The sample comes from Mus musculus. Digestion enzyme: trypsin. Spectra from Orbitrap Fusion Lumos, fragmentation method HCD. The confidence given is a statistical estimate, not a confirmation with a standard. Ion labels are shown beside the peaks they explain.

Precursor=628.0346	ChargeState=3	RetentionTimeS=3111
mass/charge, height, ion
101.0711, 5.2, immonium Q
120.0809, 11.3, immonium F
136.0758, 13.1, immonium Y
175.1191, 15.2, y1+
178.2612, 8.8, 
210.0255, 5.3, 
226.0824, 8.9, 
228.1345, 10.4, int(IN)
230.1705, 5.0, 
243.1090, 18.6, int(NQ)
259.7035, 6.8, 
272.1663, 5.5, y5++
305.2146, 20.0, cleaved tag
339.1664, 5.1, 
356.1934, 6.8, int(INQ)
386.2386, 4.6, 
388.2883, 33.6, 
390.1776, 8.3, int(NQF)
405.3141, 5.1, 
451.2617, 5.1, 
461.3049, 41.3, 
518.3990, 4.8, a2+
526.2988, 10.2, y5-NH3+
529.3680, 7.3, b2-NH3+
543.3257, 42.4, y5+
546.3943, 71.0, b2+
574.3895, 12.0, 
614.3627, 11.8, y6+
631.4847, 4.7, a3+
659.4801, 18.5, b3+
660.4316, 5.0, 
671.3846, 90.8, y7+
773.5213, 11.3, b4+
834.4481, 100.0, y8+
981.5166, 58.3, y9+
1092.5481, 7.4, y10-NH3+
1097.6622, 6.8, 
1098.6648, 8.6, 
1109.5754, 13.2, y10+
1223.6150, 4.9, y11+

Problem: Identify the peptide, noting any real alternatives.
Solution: LK[TMTpro]INQFYGAPTAVR
Probability: 99%

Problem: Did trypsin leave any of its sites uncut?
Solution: 1 skipped, after K2.